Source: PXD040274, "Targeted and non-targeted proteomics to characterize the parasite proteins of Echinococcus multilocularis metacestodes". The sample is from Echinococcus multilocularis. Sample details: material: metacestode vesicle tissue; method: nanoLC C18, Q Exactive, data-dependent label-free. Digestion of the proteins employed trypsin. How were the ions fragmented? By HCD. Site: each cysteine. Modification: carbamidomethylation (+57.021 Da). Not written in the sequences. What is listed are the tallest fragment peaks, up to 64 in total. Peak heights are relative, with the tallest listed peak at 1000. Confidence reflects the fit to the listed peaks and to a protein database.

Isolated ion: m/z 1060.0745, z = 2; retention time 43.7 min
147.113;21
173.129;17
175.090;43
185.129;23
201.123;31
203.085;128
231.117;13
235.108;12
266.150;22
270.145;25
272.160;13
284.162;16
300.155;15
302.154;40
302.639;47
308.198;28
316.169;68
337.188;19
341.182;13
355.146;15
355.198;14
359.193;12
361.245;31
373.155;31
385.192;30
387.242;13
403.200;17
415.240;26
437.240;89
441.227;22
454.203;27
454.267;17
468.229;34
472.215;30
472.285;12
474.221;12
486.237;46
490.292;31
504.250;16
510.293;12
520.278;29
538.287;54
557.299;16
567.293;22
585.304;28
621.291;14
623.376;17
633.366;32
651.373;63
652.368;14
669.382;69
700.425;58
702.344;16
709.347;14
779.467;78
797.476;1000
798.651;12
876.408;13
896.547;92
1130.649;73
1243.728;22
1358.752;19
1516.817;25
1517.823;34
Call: MALSTVGTDIAYVPPLETLK 99%
Modifications: none
Elemental formula: C96H159N21O30S
Precursor error: +2.9 ppm
Matched intensity: 76%
Bonds covered: 14 of 19
Observed mass: 2118.134 Da
Fragment matches: 147.113 y1; 173.129 LS-CO internal; 175.090 a2; 185.129 AL internal; 201.123 LS internal; 203.085 b2; 235.108 AY internal; 272.160 ALS internal; 300.155 DIA internal; 308.198 PPL internal; 316.169 b3; 359.193 TVGT internal; 361.245 y3; 385.192 b4-H2O; 403.200 b4; 437.240 PPLE internal; 486.237 b5-H2O; 490.292 y4; 504.250 b5; 538.287 PPLET internal; 585.304 b6-H2O; 651.373 PPLETL internal; 700.425 y6; 779.467 y7-H2O; 797.476 y7; 876.408 b9; 896.547 y8; 1130.649 y10; 1243.728 y11; 1358.752 y12; 1516.817 y14; 1517.823 y14 isotope